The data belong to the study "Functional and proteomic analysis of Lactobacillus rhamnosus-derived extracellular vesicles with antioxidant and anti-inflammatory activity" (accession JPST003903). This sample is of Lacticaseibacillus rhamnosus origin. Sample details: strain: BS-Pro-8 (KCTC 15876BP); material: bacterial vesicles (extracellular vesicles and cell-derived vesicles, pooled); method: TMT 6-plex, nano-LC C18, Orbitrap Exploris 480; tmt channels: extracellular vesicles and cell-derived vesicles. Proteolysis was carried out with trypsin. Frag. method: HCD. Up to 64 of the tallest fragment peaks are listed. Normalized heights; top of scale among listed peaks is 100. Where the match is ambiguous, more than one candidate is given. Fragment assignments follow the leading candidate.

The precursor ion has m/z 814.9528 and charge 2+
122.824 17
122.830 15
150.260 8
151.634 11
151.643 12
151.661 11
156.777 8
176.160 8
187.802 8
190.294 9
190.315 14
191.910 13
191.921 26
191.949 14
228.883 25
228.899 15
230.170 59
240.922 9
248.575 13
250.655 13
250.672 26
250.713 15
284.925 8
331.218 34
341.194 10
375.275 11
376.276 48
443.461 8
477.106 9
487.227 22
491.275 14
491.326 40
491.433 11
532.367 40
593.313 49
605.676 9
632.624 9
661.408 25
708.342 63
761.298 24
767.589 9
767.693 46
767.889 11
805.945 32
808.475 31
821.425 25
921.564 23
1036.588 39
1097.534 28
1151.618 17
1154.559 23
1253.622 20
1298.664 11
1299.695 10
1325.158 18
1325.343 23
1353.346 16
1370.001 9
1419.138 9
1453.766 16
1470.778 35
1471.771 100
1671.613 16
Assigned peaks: y1 +K(+229.16) (376.276) | y3 +GV (532.367) | y4 +E (661.408) | y5 +F (808.475) | y6 +L (921.564) | y7 +D (1036.588) | y8 +D (1151.618) | b1 +(+229.16)-T (331.218) | b3 +FD (593.313) | b4 +D (708.342) | b5 +L (821.425) | b7 +FE (1097.534) | b8 +G (1154.559) | b9 +V (1253.622) | parent-H2O++ (805.945) | whole tag (230.170)
Top hit: (+229.16)-TFDDLFEGVK(+229.16)
Confidence: confident
Mods: a TMT 6/10/11-plex tag on the N-terminus and a TMT 6/10/11-plex tag on K10
Molecular formula: C70[13C]8H119N13[15N]2O22
Theoretical neutral mass: 1627.8863 Da
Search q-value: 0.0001
Neutral mass: 1627.891 Da
Residues whose order the peaks leave open: none